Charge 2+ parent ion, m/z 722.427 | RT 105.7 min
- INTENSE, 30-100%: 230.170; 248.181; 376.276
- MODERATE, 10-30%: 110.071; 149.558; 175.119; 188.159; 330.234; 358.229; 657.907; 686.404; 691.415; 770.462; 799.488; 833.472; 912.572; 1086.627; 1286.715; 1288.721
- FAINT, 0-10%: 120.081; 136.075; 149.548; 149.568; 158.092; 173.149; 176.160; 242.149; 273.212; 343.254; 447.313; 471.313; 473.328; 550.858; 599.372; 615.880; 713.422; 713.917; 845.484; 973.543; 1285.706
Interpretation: [TMT6plex]-QLQSIIQAASR
Confidence in the match: 99%
Modifications: a TMT 6/10/11-plex tag on the N-terminus | Molecular formula: C59[13C]4H111N18[15N]O19 | Monoisotopic mass: 1442.8408 Da | Intensity explained: 45% | Cleavages seen: 7 of 10 | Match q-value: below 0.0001
Fragment assignments: y1-NH3 158.092, y1 175.119, tag ion 230.170, a1 330.234, b1 358.229, b2 471.313, b3 599.372, b4 686.404, prec-H2O++ 713.422, prec-NH3++ 713.917, b5 799.488, y8 845.484, b6 912.572, y9 973.543, y10 1086.627

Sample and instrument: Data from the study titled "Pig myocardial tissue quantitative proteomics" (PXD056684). The sample is from Sus scrofa domesticus. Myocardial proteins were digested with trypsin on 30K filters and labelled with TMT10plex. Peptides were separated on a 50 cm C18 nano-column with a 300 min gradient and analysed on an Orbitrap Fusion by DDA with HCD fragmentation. The sample: strain: Large White; material: myocardial tissue. Enzyme used for proteolysis: trypsin. MS/MS on Orbitrap Fusion, fragmentation by HCD.